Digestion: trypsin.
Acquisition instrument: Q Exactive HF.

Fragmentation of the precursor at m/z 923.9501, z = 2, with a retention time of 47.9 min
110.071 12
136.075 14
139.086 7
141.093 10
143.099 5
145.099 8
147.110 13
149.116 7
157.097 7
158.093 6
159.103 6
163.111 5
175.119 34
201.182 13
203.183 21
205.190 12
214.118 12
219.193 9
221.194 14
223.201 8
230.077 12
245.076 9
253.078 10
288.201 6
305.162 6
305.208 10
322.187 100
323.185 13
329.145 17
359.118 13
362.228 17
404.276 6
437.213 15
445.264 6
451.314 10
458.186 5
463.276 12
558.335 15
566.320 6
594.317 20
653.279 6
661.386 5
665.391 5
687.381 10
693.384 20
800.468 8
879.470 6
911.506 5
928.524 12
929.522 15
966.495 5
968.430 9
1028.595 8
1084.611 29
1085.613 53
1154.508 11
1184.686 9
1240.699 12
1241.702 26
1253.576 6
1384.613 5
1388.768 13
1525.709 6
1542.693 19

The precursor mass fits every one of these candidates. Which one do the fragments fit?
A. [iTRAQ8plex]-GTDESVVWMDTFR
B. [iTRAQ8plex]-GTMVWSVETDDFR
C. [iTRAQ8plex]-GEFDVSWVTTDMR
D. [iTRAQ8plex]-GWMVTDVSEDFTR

The peptide is [iTRAQ8plex]-GTMVWSVETDDFR (B). Matched ions (b and y): 6 for A, 15 for B, 2 for C and 4 for D.

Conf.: 0.99
Identified fragments: {"y2": 322.19, "y1": 175.12, "b3": 594.32, "b4": 693.38, "b1": 362.23, "y3": 437.21, "b2": 463.28, "y9": 1154.51, "y8": 968.43, "b2-H2O": 445.26, "y1-NH3": 158.09, "y5": 653.28, "y2-NH3": 305.16, "b11": 1525.71, "a3": 566.32, "y10": 1253.58, "b5": 879.47, "y11": 1384.61, "a4": 665.39, "b6": 966.50}